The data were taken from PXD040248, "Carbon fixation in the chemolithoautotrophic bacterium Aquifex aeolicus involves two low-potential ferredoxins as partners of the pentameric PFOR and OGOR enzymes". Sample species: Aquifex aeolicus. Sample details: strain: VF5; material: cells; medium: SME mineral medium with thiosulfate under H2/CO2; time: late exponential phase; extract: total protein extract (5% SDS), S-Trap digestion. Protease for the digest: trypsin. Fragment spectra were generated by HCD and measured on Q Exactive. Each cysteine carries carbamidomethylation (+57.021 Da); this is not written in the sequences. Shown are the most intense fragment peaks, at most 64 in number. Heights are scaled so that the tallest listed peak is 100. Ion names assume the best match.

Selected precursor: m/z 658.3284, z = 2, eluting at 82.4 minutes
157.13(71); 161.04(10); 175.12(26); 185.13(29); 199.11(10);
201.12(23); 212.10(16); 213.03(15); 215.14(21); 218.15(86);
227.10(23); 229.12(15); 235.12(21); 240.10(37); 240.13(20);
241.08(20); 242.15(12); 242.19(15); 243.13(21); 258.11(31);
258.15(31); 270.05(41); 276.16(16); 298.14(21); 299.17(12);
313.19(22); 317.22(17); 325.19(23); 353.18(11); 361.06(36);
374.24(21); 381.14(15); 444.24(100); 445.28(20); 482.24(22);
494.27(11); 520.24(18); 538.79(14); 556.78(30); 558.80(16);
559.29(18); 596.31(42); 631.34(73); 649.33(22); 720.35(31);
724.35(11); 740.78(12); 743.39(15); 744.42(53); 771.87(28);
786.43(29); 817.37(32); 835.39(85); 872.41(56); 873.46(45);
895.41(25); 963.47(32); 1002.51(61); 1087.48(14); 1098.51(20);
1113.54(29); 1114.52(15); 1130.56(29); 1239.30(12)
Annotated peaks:
218.15 → y2 +AK
444.24 → y4 +PE
720.35 → y6 +FE
835.39 → y7 +D
963.47 → y8 +K
482.24 → y8++
538.79 → y9++ +I
240.10 → b2 +[-17.0265]-QQ
353.18 → b3 +I
596.31 → b5 +KD
872.41 → b7 +FE
1098.51 → b9 +PE
201.12 → y2-NH3
817.37 → y7-H2O
212.10 → a2
325.19 → a3
649.33 → p-H2O++
298.14 → PEA internal
520.24 → KDFE internal
Best candidate: [-17.0265]-QQIKDFEPEAK [99%]
Modifications: cyclisation to pyroglutamate on the N-terminus
Elemental formula: C59H90N14O20
Precursor error: -2.5 ppm
Explained intensity: 38%
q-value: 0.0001
Source protein: ATP synthase subunit alpha (atpA, O66907)
Position in protein: 15-25
Taxon: Aquifex aeolicus
Neutral mass: 1314.642 Da
Looks chimeric with: AIQEELGEAGGIK (2+), giving b2 185.13, b3 313.19, y3 317.22, y4 374.24, y5 445.28, y7 631.34, y8 744.42, y9 873.46, y10 1002.51